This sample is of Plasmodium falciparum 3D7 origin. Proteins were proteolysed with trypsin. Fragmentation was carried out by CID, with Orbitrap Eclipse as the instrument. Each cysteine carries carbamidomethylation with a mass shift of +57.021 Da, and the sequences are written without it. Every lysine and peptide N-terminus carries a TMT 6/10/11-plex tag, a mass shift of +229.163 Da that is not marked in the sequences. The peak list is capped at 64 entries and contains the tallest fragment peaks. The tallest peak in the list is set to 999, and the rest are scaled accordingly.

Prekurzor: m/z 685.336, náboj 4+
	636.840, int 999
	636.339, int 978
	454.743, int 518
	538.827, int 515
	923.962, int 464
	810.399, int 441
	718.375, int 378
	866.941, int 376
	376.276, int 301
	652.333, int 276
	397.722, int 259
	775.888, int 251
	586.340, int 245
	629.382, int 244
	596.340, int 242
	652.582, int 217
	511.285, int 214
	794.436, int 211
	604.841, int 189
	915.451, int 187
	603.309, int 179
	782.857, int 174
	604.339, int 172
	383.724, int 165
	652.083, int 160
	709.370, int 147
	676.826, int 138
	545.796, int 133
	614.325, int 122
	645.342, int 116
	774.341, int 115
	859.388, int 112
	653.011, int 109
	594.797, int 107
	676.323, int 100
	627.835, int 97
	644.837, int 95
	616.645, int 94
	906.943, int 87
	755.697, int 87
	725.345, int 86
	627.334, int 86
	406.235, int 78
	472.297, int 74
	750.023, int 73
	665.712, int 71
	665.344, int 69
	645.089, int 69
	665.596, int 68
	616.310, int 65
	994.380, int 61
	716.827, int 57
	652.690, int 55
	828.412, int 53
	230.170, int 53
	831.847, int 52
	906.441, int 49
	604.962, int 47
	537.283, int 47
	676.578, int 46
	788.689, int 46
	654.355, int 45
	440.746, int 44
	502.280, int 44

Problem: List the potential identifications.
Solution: IENAHNLS[Phospho]DEDDNKNDK 0.99

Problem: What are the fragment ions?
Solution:
mz,ion
230.17,whole tag
376.28,y(1)
397.72,b(5) 2+
454.74,b(6) 2+
472.30,b(2)
502.28,b(7)-H2O 2+
511.29,b(7) 2+
538.83,y(5) 2+
545.80,b(8)-H3PO4 2+
586.34,b(3)
596.34,y(6) 2+
603.31,b(9)-H3PO4 2+
645.34,y(7)-NH3 2+
709.37,y(8)-H2O 2+
718.38,y(8) 2+
725.35,b(11)-H3PO4 2+
775.89,y(9) 2+
782.86,b(12)-H3PO4 2+
794.44,b(5)
810.40,y(10)-H3PO4 2+
831.85,b(12) 2+
859.39,y(10) 2+
866.94,y(11)-H3PO4 2+
923.96,y(12)-H3PO4 2+

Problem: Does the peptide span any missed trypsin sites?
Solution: 1, namely after K14.

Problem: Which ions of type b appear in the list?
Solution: b2, b3, b5, b6, b7 and b12.

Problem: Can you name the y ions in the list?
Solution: y1, y5, y6, y8, y9 and y10.

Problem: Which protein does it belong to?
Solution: Uncharacterized protein (PF3D7_0521000, Q8I3Q2), residues 197 to 213.